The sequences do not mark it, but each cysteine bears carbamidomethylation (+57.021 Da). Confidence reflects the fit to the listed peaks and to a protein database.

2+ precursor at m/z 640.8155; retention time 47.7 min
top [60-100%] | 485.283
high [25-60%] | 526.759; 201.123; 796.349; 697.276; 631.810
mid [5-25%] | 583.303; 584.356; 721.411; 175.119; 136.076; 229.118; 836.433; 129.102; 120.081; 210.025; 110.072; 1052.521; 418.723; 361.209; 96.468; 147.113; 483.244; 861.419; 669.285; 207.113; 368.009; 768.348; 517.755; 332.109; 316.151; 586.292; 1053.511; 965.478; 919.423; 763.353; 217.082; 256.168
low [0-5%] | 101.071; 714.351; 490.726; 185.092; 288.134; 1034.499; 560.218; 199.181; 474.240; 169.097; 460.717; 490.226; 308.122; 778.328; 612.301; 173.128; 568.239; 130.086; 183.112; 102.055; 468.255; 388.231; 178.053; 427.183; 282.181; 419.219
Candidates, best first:
1. DLSEDHVPNVR (0.99)
Mods: none
Formula: C53H85N17O20
Calculated mass: 1279.6157 Da
Bonds covered: 9 of 10
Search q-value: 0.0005
Protein: Protein phosphatase PP2A regulatory subunit A (WBGene00107004, A0A2A6B4H6)
Position in protein: 531-541
Species: Pristionchus pacificus
Measured neutral mass: 1279.616 Da
Order not fixed by the main ion series: N9-V10
Peak identities:
175.119 y1
388.231 y3
485.283 y4
584.356 y5
721.411 y6
361.209 y6++
836.433 y7
418.723 y7++
965.478 y8
483.244 y8++
1052.521 y9
526.759 y9++
583.303 y10++
229.118 b2
316.151 b3
560.218 b5
697.276 b6
796.349 b7
468.255 y4-NH3
474.240 y8-H2O++
1034.499 y9-H2O
517.755 y9-H2O++
427.183 b4-H2O
778.328 b7-H2O
201.123 a2
669.285 a6
768.348 a7
631.810 parent-H2O++
217.082 internal-SE
332.109 internal-SED
102.055 E immonium
110.072 H immonium

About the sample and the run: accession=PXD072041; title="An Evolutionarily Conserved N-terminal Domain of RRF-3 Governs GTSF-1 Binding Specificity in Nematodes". Organisms in this study: Caenorhabditis briggsae and Pristionchus pacificus. Experimental condition: material: whole animals (gravid adults); genotype: wild type; treatment: IgG control (rabbit IgG); time: adult; extract: immunoprecipitation. The proteins were cleaved with trypsin. Spectra from Q Exactive Plus, fragmentation method HCD.